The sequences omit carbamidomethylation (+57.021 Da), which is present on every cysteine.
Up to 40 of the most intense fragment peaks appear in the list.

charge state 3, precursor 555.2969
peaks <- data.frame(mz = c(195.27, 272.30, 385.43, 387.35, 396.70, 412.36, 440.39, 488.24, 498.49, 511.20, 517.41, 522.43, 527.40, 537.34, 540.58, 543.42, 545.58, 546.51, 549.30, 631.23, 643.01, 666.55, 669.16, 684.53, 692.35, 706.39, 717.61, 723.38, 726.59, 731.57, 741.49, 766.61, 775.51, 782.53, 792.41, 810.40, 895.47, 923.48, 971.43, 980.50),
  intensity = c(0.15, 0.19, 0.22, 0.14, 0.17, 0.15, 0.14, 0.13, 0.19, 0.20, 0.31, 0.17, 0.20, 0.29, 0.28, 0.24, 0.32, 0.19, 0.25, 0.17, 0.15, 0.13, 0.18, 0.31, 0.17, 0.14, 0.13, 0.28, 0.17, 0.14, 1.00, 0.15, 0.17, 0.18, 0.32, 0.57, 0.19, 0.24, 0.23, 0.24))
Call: TYRSGGTSLGEGLLPR
Confidence: 90%
Mods: none; Formula: C71H118N22O24; Mass error: -0.0 ppm; Bonds covered: 7 of 15; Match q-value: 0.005; From protein: Lamin isoform X1 (LMNA, A0ABM5F3T8); Residues: 705-720; Species: Pogona vitticeps; Measured neutral mass: 1662.869 Da; Order not fixed by the main ion series: T1-T7, E11-G12, P15-R16
Peak assignments:
m/z 741.49: y7
m/z 810.40: b8
m/z 792.41: b8-H2O
m/z 684.53: y6
m/z 537.34: a5 or y5-H2O
m/z 723.38: b7
m/z 923.48: b9
m/z 980.50: b10
m/z 385.43: y3
m/z 498.49: y4
m/z 272.30: y2
m/z 396.70: b8-H2O++
m/z 706.39: b7-NH3

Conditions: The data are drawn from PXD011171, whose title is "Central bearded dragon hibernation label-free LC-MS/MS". organism=Pogona vitticeps. The enzyme used for digestion was trypsin. Spectra were acquired on Orbitrap Fusion Lumos. Fragment tolerance: 0.5 m/z.